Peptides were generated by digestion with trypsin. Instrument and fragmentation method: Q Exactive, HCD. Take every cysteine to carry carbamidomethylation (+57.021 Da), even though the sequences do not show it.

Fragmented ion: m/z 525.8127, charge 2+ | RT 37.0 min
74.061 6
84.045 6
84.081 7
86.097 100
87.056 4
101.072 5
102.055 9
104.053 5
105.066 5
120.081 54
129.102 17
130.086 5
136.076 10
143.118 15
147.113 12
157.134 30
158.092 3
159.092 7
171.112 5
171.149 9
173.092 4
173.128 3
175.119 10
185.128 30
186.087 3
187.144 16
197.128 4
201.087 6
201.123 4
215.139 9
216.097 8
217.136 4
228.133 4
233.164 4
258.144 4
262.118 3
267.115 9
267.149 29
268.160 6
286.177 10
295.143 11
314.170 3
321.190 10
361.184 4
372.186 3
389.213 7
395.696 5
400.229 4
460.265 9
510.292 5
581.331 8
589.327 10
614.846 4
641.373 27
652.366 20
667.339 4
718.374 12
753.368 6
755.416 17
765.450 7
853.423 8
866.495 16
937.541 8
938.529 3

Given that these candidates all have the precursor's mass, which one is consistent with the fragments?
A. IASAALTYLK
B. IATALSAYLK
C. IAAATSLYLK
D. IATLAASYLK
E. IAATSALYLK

Choice D, IATLAASYLK. b and y ions that find a matching peak: 4 for A, 7 for B, 4 for C, 9 for D and 4 for E.

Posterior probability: 99%
Interpreted peaks:
147.113  y1
510.292  y4
581.331  y5
652.366  y6
765.450  y7
866.495  y8
937.541  y9
185.128  b2
286.177  b3
129.102  y1-H2O
130.086  y1-NH3
460.265  y9-H2O 2+
157.134  a2
74.061  immonium T
84.081  immonium K-NH3
86.097  immonium L/I
136.076  immonium Y